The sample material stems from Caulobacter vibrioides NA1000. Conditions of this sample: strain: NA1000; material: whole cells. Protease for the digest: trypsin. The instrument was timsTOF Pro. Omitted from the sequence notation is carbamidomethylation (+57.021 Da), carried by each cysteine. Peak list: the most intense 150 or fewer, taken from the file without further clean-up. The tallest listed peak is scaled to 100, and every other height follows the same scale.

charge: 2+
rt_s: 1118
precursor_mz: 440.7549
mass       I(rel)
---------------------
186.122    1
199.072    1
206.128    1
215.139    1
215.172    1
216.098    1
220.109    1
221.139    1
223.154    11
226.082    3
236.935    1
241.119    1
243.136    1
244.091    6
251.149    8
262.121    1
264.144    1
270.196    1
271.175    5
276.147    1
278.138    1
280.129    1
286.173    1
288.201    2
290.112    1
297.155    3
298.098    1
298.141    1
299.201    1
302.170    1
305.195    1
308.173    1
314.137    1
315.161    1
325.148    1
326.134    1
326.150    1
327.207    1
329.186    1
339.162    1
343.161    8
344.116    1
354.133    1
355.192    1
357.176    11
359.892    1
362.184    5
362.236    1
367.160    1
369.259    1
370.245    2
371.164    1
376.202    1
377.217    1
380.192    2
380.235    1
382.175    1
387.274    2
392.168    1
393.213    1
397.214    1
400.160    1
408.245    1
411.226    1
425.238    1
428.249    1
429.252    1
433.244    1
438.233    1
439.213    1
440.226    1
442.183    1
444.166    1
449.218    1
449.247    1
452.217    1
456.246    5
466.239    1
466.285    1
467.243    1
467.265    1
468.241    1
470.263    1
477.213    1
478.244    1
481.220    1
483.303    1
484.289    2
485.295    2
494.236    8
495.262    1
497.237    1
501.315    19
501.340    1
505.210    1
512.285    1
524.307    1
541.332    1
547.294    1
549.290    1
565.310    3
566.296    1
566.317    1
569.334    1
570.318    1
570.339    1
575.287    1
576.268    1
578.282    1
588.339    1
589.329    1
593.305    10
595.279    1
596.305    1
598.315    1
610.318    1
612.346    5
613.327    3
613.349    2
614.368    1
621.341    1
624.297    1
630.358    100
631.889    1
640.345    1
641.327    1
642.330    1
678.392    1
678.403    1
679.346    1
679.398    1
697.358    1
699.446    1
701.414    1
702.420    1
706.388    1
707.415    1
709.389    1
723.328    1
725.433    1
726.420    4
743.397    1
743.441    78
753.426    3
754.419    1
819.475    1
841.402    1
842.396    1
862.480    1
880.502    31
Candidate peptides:
- HIENVIR	near certain
Chemical formula: C38H65N13O11 | Calculated mass: 879.4926 Da | Mass error: +2.9 ppm | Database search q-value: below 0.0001 | Protein's organism: Caulobacter vibrioides | Order not shown by the fragments: none
What each peak is: 288.201 y2, 387.274 y3, 501.315 y4, 630.358 y5, 743.441 y6, 251.149 b2, 380.192 b3, 494.236 b4, 593.305 b5, 297.155 b5++, 706.388 b6, 271.175 y2-NH3, 369.259 y3-H2O, 370.245 y3-NH3, 483.303 y4-H2O, 484.289 y4-NH3, 612.346 y5-H2O, 613.327 y5-NH3, 725.433 y6-H2O, 726.420 y6-NH3, 362.184 b3-H2O, 477.213 b4-NH3, 575.287 b5-H2O, 223.154 a2, 466.239 a4, 565.310 a5, 678.392 a6, 880.502 prec, 216.098 int EN-CO, 226.082 int EN-H2O, 244.091 int EN, 325.148 int ENV-H2O, 343.161 int ENV, 357.176 int IEN, 456.246 int IENV, 326.150 int ENV-H2O isotope, 566.317 a5 isotope, 613.349 y5-H2O isotope, 679.398 a6 isotope